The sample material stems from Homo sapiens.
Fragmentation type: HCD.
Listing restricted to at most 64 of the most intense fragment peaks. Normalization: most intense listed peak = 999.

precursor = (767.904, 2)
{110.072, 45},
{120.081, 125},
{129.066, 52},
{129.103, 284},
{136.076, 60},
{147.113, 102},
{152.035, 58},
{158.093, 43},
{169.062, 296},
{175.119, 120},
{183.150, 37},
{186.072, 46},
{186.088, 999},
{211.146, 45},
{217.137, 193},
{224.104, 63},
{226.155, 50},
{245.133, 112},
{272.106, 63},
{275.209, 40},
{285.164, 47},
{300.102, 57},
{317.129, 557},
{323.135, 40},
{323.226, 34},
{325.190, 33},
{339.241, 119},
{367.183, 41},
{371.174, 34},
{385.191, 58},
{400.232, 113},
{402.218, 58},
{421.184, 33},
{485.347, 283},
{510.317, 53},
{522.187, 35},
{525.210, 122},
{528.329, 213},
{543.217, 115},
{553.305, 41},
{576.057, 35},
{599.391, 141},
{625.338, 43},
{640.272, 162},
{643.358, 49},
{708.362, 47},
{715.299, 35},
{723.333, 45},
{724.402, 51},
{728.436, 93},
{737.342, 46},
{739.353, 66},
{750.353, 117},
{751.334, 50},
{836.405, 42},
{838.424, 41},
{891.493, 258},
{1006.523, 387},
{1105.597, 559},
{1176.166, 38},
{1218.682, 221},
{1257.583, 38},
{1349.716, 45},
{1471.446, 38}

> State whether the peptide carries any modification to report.
Modifications to report: none.

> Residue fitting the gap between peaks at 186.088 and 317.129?
The step is 131.041; methionine (M) has residue mass 131.040 and matches it.

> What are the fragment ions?
y(1)-H2O at 129.103, imm Y at 136.076, y(1) at 147.113, a(2) at 158.093, b(2)-NH3 at 169.062, internal PL-CO at 183.150, b(2) at 186.088, internal PL at 211.146, internal MI-CO at 217.137, internal MI at 245.133, y(2) at 275.209, b(3)-NH3 at 300.102, b(3) at 317.129, internal NPL at 325.190, internal PLK at 339.241, y(4) at 485.347, internal DYEN at 522.187, y(9)^2 at 553.305, y(5) at 599.391, y(6) at 728.436, y(7) at 891.493, y(8) at 1006.523, y(9) at 1105.597, y(10) at 1218.682, y(11) at 1349.716

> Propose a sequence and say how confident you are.
GQMIVDYENPLKK [99%]

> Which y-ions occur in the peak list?
y1, y2, y4, y5, y6, y7, y8, y9, y10 and y11.

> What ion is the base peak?
The annotation at m/z 186.088 is b(2), which stands for the first 2 residues (GQ), charge 1+.